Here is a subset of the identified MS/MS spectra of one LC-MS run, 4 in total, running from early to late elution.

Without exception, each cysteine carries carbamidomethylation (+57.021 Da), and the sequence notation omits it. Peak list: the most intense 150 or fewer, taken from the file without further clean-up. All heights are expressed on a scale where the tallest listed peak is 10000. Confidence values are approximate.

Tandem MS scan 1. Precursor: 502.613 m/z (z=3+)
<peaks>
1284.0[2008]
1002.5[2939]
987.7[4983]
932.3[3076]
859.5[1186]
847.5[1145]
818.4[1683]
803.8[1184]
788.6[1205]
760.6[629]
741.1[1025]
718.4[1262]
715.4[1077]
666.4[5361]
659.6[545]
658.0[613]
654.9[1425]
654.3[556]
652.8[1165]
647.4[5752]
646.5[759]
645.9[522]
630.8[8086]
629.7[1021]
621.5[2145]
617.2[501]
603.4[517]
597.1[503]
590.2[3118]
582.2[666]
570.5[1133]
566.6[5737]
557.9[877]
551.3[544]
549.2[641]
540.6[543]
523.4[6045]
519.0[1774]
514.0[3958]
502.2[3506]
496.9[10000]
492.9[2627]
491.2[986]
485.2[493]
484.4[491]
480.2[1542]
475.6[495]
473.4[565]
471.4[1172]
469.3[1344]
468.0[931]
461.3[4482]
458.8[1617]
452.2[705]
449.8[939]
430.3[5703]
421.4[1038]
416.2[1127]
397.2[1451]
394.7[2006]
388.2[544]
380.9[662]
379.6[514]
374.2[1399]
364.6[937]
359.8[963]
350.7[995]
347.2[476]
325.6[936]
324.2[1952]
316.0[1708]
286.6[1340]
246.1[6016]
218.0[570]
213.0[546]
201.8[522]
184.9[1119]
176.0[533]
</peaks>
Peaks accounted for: 496.9 is precursor-H2O+++; 630.8 is b12++; 523.4 is b10++; 246.1 is y2+; 647.4 is y6+; 566.6 is b11++; 430.3 is b8++; 666.4 is b13++; 461.3 is y4+; 590.2 is y5+; 394.7 is b7++; 324.2 is y6++; 458.8 is b9++; 374.2 is y3+; 469.3 is b4+; 718.4 is y7+; 788.6 is b7+; 859.5 is b8+; 570.5 is b5+; 421.4 is b8-H2O++; 350.7 is y7-H2O++; 359.8 is y7++; 449.8 is b9-H2O++; 557.9 is b11-H2O++; 452.2 is b4-NH3+
Candidate: KNLLTAFAGESQAR (99%)

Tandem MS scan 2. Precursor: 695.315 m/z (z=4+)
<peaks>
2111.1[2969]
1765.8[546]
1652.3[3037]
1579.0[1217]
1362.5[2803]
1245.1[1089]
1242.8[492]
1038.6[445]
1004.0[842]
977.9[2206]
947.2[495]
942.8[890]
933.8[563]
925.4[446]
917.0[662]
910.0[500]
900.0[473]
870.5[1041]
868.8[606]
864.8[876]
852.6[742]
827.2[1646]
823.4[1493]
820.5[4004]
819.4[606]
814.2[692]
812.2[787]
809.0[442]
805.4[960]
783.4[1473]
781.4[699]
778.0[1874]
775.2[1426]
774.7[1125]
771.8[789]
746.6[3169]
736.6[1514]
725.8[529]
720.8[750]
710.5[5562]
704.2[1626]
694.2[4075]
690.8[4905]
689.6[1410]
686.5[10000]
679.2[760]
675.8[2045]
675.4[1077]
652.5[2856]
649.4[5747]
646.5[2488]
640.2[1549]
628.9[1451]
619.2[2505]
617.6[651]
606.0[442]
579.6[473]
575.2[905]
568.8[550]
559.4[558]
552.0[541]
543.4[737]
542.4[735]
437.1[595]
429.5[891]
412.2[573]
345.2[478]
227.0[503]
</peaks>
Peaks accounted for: 686.5 is b12++; 649.4 is y5+; 710.5 is b20+++; 690.8 is precursor-H2O++++; 2111.1 is b20-H2O+; 652.5 is b6-H2O+ or b18+++; 977.9 is b18++; 827.2 is y23+++; 736.6 is y6+; 823.4 is y7+; 628.9 is b17+++; 775.2 is b22-H2O+++; 870.5 is b15++; 805.4 is y7-H2O+; 942.8 is b17++; 864.8 is y24+++; 542.4 is b4+; 814.2 is b23+++; 868.8 is b24+++; 1038.6 is y10+
Candidate: WLEIGAHDIEHADHDGSASSPDVYR with an M+1 precursor (99%)

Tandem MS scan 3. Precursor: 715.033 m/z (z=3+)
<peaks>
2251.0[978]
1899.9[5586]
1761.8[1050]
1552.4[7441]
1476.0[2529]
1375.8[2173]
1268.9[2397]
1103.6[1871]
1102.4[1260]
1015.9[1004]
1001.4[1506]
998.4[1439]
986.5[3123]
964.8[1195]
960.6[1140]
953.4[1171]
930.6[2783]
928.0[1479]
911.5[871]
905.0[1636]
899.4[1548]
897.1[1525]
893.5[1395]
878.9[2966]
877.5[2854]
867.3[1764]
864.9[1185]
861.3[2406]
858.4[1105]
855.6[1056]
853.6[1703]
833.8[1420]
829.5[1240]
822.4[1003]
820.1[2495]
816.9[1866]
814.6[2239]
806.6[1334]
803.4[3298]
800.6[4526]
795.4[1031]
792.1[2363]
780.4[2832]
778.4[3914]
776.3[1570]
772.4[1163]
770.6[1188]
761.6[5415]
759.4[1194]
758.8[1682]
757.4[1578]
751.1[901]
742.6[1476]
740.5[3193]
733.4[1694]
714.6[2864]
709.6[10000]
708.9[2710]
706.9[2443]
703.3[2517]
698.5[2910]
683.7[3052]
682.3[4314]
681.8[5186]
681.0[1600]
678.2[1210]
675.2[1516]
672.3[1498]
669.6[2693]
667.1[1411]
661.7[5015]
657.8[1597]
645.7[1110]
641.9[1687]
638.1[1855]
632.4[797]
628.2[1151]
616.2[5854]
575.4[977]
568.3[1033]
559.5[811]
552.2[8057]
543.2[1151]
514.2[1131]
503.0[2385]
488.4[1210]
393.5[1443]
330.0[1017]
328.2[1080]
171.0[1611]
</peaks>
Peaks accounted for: 552.2 is y10++; 616.2 is y11++; 681.8 is y12++; 986.5 is y17++; 877.5 is y15++; 780.4 is b7+; 708.9 is precursor-H2O+++; 820.1 is y14++; 1103.6 is y10+; 171.0 is b2+; 998.4 is b18++; 667.1 is b6+; 893.5 is b8-H2O+; 829.5 is y8-NH3+; 543.2 is y5-H2O+ or y10-H2O++; 911.5 is b8+
Candidate: LGAFDYLMKPCDIGDLVSK with an M+1 precursor (99%)

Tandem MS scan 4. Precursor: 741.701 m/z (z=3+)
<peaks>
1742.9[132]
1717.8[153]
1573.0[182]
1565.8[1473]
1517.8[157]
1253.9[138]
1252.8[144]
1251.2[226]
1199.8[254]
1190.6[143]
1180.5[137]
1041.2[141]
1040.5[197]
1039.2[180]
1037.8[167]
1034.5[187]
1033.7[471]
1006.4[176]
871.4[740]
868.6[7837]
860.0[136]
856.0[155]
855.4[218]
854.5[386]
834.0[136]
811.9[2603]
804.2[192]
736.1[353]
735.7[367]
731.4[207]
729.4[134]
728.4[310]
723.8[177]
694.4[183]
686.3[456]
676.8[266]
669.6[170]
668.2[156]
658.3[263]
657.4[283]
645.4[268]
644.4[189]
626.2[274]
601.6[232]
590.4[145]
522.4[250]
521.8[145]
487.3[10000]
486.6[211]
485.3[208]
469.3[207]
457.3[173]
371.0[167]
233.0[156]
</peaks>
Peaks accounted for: 487.3 is y4+; 868.6 is b16++; 811.9 is b15++; 1565.8 is b14+; 1033.7 is b9+; 854.5 is y15++; 735.7 is precursor-H2O+++; 728.4 is y7+; 657.4 is y6+; 676.8 is y12++; 469.3 is y4-H2O+; 1034.5 is b9+ 13C; 729.4 is y7+ 13C
Candidate: AALCVELLYFANEAGIPNEK with an M+1 precursor (85%)

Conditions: Species of origin: Desulfonema magnum str. Montpellier. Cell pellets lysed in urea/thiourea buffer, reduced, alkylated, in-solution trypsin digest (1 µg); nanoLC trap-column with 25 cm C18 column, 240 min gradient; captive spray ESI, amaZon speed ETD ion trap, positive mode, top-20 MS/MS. The sample: material: cells; medium: butyrate; extract: whole-cell lysate, in-solution tryptic digest (shotgun). Proteins were cut into peptides with trypsin. The data come from Bruker Daltonics amaZon series. Fragment tolerance: 0.5 m/z.